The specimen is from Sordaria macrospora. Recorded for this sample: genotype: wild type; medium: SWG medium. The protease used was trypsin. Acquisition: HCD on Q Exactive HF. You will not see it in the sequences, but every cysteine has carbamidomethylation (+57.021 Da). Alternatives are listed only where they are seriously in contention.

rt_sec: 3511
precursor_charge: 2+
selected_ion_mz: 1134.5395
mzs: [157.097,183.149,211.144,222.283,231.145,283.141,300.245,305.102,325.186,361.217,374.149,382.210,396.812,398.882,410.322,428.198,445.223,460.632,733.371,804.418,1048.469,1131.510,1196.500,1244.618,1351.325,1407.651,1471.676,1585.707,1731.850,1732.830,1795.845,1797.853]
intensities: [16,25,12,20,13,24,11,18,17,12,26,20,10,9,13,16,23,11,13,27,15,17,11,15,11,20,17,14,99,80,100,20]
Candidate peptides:
* GVGCVPINYLM[+15.9949]EDAATAEVSR - 90%
Elemental formula: C95H154N26O34S2; Monoisotopic mass: 2267.0562 Da; Backbone bonds with an ion: 8 of 20; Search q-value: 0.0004; Protein: Malate synthase (SMACR_05223, A0A8S8ZTF3); Precursor neutral mass: 2267.064 Da; Order not fixed by the main ion series: G1-V2, G3-C4, P6-I7, Y9-D13, A15-E18, V19-R21
Fragment assignments: 157.097 [b2], 325.186 [int PIN], 361.217 [y3], 374.149 [b4], 733.371 [y7], 804.418 [y8], 1471.676 [y13], 1585.707 [y14], 1731.850 [y16-CH4SO], 1795.845 [y16]